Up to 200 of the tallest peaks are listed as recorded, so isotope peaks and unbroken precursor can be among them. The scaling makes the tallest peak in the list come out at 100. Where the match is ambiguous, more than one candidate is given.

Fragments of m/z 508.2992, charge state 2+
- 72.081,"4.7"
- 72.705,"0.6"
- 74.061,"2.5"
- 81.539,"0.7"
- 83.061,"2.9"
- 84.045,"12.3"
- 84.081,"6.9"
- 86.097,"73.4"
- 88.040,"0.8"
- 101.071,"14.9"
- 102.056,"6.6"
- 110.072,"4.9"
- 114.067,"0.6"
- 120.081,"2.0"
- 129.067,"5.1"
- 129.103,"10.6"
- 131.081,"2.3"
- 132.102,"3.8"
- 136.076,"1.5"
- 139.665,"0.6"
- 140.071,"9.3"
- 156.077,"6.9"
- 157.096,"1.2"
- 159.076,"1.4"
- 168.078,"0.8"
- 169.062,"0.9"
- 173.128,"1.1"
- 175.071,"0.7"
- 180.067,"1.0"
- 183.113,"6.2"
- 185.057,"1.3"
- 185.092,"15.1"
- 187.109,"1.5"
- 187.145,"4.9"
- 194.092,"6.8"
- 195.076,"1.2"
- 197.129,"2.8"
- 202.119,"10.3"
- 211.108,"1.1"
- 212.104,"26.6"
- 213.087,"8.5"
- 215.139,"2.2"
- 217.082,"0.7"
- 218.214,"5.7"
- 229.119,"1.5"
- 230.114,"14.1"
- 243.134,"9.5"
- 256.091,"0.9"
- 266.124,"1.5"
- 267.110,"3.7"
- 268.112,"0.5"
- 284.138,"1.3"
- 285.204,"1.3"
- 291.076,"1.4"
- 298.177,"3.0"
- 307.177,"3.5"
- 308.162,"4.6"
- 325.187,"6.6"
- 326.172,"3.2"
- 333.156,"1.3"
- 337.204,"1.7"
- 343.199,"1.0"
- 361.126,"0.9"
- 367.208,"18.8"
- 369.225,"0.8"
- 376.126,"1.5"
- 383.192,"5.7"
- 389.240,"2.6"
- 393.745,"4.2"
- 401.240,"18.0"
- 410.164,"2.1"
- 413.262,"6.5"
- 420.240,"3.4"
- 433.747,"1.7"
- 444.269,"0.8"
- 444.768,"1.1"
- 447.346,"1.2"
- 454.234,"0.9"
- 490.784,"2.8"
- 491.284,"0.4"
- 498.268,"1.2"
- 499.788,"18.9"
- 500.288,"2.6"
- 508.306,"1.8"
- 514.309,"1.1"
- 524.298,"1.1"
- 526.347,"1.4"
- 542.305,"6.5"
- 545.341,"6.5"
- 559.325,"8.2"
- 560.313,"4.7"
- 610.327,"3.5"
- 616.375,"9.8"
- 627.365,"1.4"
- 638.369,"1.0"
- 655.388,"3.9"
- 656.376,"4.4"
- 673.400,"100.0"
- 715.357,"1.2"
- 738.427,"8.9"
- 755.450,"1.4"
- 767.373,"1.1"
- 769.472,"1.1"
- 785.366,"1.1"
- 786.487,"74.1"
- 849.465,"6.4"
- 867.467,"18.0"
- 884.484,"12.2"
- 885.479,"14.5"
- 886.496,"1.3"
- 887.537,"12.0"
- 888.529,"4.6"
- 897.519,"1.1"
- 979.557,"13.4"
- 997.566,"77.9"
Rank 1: QTIGARKEL
Confidence: very high
Modifications: none; Monoisotopic mass: 1014.5822 Da; Explained intensity: 62%; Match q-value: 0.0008; Protein match: eIF5-mimic protein 2 (BZW1, Q7L1Q6); Position in protein: 249-257; Organism: Homo sapiens; Measured neutral mass: 1014.584 Da
Fragment matches: 74.06 -> imm(T), 84.05 -> imm(E-H2O), 84.08 -> imm(K-NH3), 86.10 -> imm(L/I), 101.07 -> a1, 102.06 -> imm(E), 129.07 -> internal GA, 132.10 -> y1, 187.15 -> internal TI-CO, 197.13 -> internal TI-H2O, 202.12 -> a2, 212.10 -> b2-H2O, 213.09 -> b2-NH3, 215.14 -> internal TI, 230.11 -> b2, 243.13 -> y2-H2O, 285.20 -> internal RK, 325.19 -> b3-H2O, 326.17 -> b3-NH3, 337.20 -> y6 2+, 343.20 -> b3, 369.23 -> b7-H2O 2+, 383.19 -> b4-NH3, 389.24 -> y3, 393.75 -> y7 2+, 413.26 -> internal GARK, 433.75 -> b8-H2O 2+, 444.27 -> y8 2+, 454.23 -> b5-NH3, 499.79 -> p-NH3 2+, 500.29 -> p-NH3 2+ 13C, 545.34 -> y4, 610.33 -> b6-NH3, 616.38 -> y5, 627.37 -> b6, 655.39 -> y6-H2O, 656.38 -> y6-NH3, 673.40 -> y6, 738.43 -> b7-NH3, 755.45 -> b7, 786.49 -> y7, 867.47 -> b8-NH3, 884.48 -> b8, 887.54 -> y8

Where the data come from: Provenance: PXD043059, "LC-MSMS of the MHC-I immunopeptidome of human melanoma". The sample analysed here came from Homo sapiens. The sample: extract: MHC class I immunoprecipitated peptides. A protease was not used on the sample before the peptides were measured. Instrument of acquisition: orbitrap.